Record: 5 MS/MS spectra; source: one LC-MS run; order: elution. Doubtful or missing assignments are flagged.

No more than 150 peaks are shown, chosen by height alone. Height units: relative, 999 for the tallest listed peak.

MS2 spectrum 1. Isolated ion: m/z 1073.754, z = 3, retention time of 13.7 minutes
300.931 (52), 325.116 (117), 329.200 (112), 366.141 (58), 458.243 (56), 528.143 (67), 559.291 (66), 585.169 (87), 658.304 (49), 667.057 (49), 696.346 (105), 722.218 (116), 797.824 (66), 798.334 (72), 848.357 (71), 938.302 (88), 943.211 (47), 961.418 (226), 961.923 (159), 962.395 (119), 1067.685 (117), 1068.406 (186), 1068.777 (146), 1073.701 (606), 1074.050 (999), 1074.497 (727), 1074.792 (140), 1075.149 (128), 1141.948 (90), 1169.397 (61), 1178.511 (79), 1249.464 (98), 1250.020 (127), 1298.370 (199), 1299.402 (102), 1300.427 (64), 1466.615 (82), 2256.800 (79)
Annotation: 329.200 y3 +GPR; 458.243 y4 +E; 559.291 y5 +T; 696.346 y6 +H; 1178.511 y10; 1466.615 y12 +C(cam)Q; 797.824 y14(2+) +GA; 848.357 y15(2+) +T; 961.418 y17(2+) +PE; 528.143 b4; 585.169 b5 +G; 722.218 b6 +H; 938.302 b8 +SE; 961.923 y17(2+) iso1
Putative IDs: {"C(pyrocam)SC(cam)HGHSEAC(cam)EPETGAC(cam)QGC(cam)QHHTEGPR": "35%"}

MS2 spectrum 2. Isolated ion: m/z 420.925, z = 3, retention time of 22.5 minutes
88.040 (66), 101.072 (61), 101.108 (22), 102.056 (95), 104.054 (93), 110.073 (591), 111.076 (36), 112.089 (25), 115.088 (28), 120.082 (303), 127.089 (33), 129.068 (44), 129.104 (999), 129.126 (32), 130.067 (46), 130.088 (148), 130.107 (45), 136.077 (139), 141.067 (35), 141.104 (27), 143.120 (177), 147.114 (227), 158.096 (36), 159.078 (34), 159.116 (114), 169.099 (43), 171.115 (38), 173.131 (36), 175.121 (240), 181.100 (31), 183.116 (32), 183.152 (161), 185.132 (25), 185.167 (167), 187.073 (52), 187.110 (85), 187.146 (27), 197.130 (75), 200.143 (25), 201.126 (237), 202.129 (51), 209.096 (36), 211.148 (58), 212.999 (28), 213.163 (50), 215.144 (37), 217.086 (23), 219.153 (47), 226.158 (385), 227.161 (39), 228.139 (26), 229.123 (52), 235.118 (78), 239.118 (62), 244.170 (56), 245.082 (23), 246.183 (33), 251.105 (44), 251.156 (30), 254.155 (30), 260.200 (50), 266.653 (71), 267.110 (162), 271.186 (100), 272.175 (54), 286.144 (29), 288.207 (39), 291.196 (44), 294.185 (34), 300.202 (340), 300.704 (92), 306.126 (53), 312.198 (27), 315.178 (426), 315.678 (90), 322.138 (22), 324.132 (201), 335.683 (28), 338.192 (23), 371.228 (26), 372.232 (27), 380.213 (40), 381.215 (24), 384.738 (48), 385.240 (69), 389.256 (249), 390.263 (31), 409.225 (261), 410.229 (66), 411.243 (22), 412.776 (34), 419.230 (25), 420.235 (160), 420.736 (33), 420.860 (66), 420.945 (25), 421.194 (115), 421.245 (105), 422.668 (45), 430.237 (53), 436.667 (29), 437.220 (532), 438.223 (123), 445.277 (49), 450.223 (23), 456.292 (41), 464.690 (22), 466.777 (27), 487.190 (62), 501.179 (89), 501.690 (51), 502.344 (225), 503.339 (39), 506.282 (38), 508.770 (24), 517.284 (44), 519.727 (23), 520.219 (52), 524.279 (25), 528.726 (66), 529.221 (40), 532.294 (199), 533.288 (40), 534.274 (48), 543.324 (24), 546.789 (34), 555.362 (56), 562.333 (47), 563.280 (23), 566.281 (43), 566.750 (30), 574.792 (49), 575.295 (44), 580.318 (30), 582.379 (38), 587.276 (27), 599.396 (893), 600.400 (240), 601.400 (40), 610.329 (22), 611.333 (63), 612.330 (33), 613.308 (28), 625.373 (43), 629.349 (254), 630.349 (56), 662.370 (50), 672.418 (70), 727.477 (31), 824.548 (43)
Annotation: 175.121 y1 +R; 288.207 y2 +L; 389.256 y3 +T; 502.344 y4 +L; 599.396 y5 +P; 300.202 y5(2+); 824.548 y7 +PK; 412.776 y7(2+); 267.110 b2 +HE; 324.132 b3 +G; 437.220 b4 +L; 534.274 b5 +P; 662.370 b6 +K; 380.213 b7(2+) +P; 158.096 y1-NH3; 372.232 y3-NH3; 291.196 y5-H2O(2+); 306.126 b3-H2O; 239.118 a2; 409.225 a4; 506.282 a5; 294.185 internal PLT-H2O; 312.198 internal PLT; 101.108 immonium K; 102.056 immonium E; 110.073 immonium H; 112.089 immonium R-NH3; 111.076 immonium H iso1; 300.704 y5(2+) iso1; 390.263 y3 iso1; 410.229 a4 iso1; 438.223 b4 iso1; 600.400 y5 iso1; 601.400 y5 iso2
Putative IDs: {"HEGLPKPLTLR": "99%"}
Modified residues: none

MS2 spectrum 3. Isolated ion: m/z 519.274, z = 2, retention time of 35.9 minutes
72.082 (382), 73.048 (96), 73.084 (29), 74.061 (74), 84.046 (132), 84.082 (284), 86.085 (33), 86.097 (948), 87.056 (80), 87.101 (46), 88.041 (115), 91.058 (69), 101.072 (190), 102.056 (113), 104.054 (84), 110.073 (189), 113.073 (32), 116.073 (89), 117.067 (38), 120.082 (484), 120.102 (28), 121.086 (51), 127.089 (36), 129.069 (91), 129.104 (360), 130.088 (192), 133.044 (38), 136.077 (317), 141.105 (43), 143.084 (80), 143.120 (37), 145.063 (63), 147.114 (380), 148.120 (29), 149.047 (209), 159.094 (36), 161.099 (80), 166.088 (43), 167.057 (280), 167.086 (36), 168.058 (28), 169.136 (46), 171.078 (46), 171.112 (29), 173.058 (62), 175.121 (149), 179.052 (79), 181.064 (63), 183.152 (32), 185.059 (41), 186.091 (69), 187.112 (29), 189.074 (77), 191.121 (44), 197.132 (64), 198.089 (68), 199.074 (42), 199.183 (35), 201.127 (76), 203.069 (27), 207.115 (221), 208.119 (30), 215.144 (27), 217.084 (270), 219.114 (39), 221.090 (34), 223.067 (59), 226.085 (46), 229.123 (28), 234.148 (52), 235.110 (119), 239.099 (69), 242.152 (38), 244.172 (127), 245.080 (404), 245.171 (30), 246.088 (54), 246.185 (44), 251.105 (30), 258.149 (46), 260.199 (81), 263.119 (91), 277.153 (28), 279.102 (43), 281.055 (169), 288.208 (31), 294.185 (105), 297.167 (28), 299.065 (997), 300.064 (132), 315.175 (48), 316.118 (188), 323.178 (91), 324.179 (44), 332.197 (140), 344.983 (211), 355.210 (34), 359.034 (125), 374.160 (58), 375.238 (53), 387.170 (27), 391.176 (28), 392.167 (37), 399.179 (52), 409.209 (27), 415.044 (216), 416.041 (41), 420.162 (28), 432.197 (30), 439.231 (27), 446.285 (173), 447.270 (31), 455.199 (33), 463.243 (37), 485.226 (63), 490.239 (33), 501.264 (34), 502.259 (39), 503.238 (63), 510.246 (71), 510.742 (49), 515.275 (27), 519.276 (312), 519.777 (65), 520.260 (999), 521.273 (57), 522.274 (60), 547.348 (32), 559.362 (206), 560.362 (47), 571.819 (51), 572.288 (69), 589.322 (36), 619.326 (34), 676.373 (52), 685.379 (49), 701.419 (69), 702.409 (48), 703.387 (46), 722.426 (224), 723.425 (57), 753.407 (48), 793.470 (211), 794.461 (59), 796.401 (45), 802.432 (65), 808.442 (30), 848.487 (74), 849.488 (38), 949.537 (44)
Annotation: 175.121 y1 +R; 288.208 y2 +L; 375.238 y3 +S; 446.285 y4 +A; 559.362 y5 +L; 722.426 y6 +Y; 793.470 y7 +A; 245.080 b2 +DE; 316.118 b3 +A; 88.041 a1; 217.084 a2; 519.276 parent(2+); 84.046 immonium E-H2O; 86.097 immonium L/I; 102.056 immonium E; 136.077 immonium Y; 87.101 immonium L/I iso1; 519.777 parent(2+) iso1; 560.362 y5 iso1; 723.425 y6 iso1
Putative IDs: {"DEAYLASLR": "65%"}

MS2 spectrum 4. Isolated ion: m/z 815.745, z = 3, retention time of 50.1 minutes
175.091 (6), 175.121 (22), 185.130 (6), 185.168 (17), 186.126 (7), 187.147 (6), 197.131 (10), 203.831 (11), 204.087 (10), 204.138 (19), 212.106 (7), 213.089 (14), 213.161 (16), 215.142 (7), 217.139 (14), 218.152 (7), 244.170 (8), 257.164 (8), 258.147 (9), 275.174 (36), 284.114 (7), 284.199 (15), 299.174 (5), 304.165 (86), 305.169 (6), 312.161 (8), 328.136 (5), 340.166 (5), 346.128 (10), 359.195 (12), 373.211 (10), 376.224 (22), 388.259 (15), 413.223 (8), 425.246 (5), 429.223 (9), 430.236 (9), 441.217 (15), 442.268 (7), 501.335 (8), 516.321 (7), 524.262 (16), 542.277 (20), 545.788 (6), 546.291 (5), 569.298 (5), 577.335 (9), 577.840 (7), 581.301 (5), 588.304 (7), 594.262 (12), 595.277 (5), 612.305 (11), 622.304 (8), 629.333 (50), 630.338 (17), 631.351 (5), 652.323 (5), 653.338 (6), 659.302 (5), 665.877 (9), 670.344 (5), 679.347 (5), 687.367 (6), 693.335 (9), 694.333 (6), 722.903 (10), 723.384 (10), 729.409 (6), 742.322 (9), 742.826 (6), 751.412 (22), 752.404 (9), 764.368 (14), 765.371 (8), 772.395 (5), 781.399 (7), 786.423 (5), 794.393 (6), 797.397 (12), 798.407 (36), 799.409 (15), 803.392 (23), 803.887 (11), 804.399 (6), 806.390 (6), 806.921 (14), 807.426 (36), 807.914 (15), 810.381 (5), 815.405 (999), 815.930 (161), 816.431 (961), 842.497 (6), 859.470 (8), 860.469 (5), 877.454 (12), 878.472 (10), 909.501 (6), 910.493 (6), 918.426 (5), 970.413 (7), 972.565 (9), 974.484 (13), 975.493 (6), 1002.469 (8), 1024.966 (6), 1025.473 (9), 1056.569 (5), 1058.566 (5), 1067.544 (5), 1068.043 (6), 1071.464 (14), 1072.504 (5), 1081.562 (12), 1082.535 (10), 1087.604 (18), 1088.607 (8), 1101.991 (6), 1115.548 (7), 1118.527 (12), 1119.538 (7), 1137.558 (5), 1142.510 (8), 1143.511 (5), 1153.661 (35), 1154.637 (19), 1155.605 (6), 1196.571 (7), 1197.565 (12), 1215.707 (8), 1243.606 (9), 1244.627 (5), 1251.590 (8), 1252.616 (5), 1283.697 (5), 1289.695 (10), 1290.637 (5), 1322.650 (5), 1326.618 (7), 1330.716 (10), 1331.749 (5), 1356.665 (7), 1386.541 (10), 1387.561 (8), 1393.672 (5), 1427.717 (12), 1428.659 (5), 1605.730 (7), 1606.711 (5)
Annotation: 175.121 y1 +R; 631.351 y5; 859.470 y7 +DI; 430.236 y7(2+); 974.484 y8 +N(deam); 1137.558 y9 +Y; 1251.590 y10 +N; 1322.650 y11 +A; 1393.672 y12 +A; 1605.730 y14 +PD; 803.392 y14(2+); 918.426 y16(2+) +DD; 1024.966 y18(2+) +NV; 213.161 b2 +VI; 284.199 b3 +A; 794.393 y14-H2O(2+); 1072.504 y19-H2O(2+); 1290.637 b13-H2O; 185.168 a2; 803.887 y14(2+) iso1; 860.469 y7 iso1; 975.493 y8 iso1; 1025.473 y18(2+) iso1
Putative IDs: {"VIAINVDDPDAANYN(deam)DINDVKR": "70%"}

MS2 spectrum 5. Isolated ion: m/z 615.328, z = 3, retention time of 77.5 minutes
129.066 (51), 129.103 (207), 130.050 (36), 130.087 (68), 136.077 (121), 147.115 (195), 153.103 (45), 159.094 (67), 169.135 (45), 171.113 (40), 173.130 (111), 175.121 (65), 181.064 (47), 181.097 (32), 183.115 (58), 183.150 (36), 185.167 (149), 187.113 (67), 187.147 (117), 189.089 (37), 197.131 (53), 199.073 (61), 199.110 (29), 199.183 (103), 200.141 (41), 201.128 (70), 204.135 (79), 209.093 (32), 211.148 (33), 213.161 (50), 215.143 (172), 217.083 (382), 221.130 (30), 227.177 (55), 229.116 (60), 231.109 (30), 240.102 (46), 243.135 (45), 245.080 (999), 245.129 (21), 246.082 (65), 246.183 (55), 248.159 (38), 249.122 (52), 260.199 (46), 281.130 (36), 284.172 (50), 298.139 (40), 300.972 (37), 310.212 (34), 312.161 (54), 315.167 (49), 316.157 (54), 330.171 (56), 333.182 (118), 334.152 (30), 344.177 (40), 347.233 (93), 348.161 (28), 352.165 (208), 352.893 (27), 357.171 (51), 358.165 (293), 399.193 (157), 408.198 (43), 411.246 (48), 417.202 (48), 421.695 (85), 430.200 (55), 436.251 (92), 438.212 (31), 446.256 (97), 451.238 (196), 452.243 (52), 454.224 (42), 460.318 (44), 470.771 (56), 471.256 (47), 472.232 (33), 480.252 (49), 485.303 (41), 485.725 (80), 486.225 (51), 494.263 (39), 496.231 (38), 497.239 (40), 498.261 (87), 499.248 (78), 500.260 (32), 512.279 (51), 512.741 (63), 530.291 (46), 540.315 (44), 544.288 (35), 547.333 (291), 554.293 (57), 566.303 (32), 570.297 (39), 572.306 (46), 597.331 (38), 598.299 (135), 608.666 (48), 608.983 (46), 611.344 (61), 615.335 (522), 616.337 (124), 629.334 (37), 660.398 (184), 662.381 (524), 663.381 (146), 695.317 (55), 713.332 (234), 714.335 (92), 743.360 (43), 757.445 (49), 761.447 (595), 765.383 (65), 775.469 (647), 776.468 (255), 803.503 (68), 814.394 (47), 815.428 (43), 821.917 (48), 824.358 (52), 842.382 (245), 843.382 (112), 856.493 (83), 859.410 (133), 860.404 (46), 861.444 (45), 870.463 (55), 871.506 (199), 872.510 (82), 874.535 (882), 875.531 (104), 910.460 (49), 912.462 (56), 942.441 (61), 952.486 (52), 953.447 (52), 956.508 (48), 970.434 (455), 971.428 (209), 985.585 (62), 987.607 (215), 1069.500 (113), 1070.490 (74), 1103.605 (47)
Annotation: 147.115 y1 +K; 246.183 y2 +V; 347.233 y3 +T; 460.318 y4 +L; 662.381 y6 +DS; 775.469 y7 +I; 874.535 y8 +V; 815.428 y14(2+); 352.165 b3 +VDH; 451.238 b4 +V; 598.299 b5 +F; 713.332 b6 +D; 357.171 b6(2+); 842.382 b7 +E; 421.695 b7(2+); 970.434 b8 +Q; 485.725 b8(2+); 1069.500 b9 +V; 129.103 y1-H2O; 130.087 y1-NH3; 757.445 y7-H2O; 985.585 y9-NH3; 334.152 b3-H2O; 695.317 b6-H2O; 348.161 b6-H2O(2+); 824.358 b7-H2O; 187.113 a2; 942.441 a8; 316.157 internal IDS; 417.202 internal DSLT; 452.243 b4 iso1; 486.225 b8(2+) iso1; 663.381 y6 iso1; 714.335 b6 iso1; 776.468 y7 iso1; 843.382 b7 iso1; 875.531 y8 iso1
Putative IDs: {"VDHVFDEQVIDSLTVK": "99%"}
Modified residues: none

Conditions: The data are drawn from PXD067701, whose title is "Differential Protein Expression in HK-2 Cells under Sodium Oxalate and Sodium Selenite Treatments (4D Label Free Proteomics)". Sample: Homo sapiens. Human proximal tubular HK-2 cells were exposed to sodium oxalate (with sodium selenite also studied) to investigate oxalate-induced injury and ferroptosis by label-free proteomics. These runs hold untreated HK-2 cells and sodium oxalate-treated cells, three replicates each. The sample: strain: HK-2; material: cells; treatment: sodium oxalate. Digest: trypsin. The instrument was Q Exactive, and the fragmentation method was HCD.